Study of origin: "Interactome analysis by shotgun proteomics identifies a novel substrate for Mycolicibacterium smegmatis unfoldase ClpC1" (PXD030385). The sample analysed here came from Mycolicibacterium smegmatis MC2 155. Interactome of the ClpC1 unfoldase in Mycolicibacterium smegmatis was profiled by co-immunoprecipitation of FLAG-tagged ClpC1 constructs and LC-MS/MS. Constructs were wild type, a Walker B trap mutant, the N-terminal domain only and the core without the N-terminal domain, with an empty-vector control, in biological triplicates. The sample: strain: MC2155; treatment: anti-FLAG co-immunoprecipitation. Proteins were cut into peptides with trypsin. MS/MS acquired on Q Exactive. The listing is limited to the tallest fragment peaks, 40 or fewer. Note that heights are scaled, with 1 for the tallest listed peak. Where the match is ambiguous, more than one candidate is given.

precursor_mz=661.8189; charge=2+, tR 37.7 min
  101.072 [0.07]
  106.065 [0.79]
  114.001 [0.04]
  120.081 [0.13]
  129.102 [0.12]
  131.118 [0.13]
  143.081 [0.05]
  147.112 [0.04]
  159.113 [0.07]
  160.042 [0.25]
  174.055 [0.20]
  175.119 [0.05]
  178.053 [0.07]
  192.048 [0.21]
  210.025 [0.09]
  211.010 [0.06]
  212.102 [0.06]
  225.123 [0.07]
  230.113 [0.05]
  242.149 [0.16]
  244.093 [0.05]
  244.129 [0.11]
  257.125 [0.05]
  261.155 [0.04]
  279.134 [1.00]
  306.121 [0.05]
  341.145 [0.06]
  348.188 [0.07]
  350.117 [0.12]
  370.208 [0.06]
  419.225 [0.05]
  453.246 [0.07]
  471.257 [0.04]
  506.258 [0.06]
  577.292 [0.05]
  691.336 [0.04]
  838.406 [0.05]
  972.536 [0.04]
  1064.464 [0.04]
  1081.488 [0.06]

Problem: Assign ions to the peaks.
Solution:
147.112 → y1
261.155 → y3
348.188 → y4
419.225 → y5
506.258 → y6
577.292 → y7
691.336 → y8
838.406 → y9
1081.488 → y11
242.149 → b2
370.208 → b3
129.102 → y1-H2O
244.129 → y3-NH3
1064.464 → y11-NH3
225.123 → b2-NH3
212.102 → internal ASA-H2O
230.113 → internal ASA
101.072 → Imm-Q
120.081 → Imm-F

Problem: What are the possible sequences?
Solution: IQQDFNASASGGK 0.99

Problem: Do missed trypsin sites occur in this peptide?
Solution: No site was missed.

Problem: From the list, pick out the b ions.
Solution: b2 and b3.